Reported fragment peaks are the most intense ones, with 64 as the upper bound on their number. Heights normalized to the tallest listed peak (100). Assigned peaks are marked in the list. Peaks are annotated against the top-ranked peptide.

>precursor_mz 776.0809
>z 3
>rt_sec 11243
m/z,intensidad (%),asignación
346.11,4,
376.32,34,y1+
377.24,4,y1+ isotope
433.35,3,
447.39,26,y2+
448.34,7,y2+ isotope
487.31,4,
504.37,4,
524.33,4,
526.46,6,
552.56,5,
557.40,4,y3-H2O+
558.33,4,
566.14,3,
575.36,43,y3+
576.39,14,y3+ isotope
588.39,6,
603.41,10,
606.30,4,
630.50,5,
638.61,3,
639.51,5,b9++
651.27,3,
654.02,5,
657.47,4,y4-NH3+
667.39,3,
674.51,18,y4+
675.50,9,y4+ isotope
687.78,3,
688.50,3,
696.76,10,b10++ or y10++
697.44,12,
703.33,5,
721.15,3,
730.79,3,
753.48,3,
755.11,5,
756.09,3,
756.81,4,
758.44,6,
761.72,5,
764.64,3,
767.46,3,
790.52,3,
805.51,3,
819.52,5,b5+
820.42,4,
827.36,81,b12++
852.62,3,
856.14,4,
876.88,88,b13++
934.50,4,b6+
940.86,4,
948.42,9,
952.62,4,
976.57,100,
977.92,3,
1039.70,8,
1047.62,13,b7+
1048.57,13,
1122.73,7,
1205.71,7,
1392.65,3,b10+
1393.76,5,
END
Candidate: [TMT6plex]-EVDM[Oxidation]VDITEDFLVQAK[TMT6plex]
Confidence: almost certain
Could also be: none in contention
Modified residues: a TMT 6/10/11-plex tag on the N-terminus, oxidation on M4 and a TMT 6/10/11-plex tag on K16
Molecular formula: C97[13C]8H170N20[15N]2O34S
Monoisotopic mass: 2325.2180 Da
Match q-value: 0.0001
Protein match: N-terminal Xaa-Pro-Lys N-methyltransferase 1 (NTMT1, Q9BV86)
Residues: 86-101
Observed mass: 2325.221 Da
Stretches of unproven order: E1-V5, T8-E9, F11-L12

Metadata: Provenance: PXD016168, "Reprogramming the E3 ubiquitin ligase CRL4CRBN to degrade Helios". Species sampled: Homo sapiens. The study develops small-molecule molecular glues that reprogram the CRL4-CRBN E3 ligase to degrade the Treg transcription factor Helios. Global proteomics in Jurkat cells treated with DMSO (triplicate) or 1 µM of compound ALV1 or ALV2 for 4 hours assesses degradation selectivity, with all conditions multiplexed in one TMT 11-plex pool analysed as 24 fractions. Enzyme used for proteolysis: trypsin. Instrument: Orbitrap Fusion Lumos (fragmentation by CID). MS2 resolution: low (0.5 m/z tolerance).